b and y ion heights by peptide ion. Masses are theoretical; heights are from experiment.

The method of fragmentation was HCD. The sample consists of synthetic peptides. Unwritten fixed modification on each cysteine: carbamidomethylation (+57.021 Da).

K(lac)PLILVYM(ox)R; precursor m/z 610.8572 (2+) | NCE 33
175.12	32	y1
298.18	40	b2
411.26	100	b3
485.22	19	y3
510.80	22	y8++
524.34	19	b4
584.29	32	y4
637.43	6	b5
697.37	77	y5
810.45	55	y6
923.54	42	y7
1020.59	48	y8

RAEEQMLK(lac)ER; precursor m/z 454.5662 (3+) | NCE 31
175.12	100	y1
228.15	8	b2
252.64	5	y3++
304.16	11	y2
307.65	2	b5++
309.18	5	y4++
357.19	11	b3
486.23	16	b4
503.26	13	y7++
504.28	49	y3
614.29	28	b5
617.36	34	y4
745.33	17	b6
748.40	15	y5
858.41	3	b7
876.46	4	y6
1005.50	1	y7

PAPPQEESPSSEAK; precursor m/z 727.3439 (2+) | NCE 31
147.11	9	y1
169.10	14	b2
218.15	11	y2
266.15	2	b3
347.19	1	y3
353.17	1	y7++
363.20	1	b4
434.22	1	y4
482.22	1	y9++
491.26	1	b5
521.26	1	y5
546.25	1	y10++
594.77	13	y11++
618.31	4	y6
620.30	1	b6
643.30	100	y12++
678.82	1	y13++
705.34	4	y7
749.35	1	b7
834.38	2	y8
836.38	1	b8
933.43	1	b9
963.43	2	y9
1020.46	6	b10
1091.49	1	y10
1107.50	1	b11
1188.54	8	y11
1236.54	1	b12
1285.59	2	y12
1307.57	1	b13
1356.63	1	y13